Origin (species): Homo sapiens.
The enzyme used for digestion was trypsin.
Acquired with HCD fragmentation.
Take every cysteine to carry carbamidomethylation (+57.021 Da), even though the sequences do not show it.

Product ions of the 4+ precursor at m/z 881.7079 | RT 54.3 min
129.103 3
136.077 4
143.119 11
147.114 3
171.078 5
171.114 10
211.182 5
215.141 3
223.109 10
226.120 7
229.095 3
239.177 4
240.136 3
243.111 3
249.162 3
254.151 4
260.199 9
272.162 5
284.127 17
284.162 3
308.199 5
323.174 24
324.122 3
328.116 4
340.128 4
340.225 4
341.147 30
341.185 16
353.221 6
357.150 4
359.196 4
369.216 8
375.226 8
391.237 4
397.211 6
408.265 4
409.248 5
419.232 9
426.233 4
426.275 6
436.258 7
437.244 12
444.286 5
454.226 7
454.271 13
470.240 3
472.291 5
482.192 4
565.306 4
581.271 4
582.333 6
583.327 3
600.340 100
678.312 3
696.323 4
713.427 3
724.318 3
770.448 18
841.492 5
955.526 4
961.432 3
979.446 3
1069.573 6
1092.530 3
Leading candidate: GLTSIPADIPDDATTLYLQNNQINNAGIPQDLK
Confidence in the match: probable
Also possible: nothing close
Modified residues: none; Molecular formula: C153H247N41O54; Monoisotopic mass: 3522.7842 Da; Explained intensity: 63%; Bond coverage: 12 of 32; Protein: Leucine-rich repeat transmembrane protein FLRT1 (FLRT1, Q9NZU1); Taxon: Homo sapiens; Observed mass: 3522.802 Da
Labelled peaks: 600.340 [y5], 341.147 [internal PQD], 770.448 [y7], 284.127 [internal PAD], 341.185 [b4-H2O], 454.271 [b5-H2O], 143.119 [a2], 171.114 [b2], 260.199 [y2], 375.226 [y3], 369.216 [internal SIPA], 226.120 [internal PQ], 1069.573 [y10], 582.333 [y5-H2O], 397.211 [internal IPAD], 841.492 [y8], 272.162 [b3], 328.116 [internal PDD], 254.151 [b3-H2O], 955.526 [y9], 136.077 [imm. Y], 359.196 [b4], 713.427 [y6], 470.240 [internal LQNN], 129.103 [y1-H2O], 147.114 [y1], 215.141 [internal LT], 229.095 [internal NN], 243.111 [internal QN]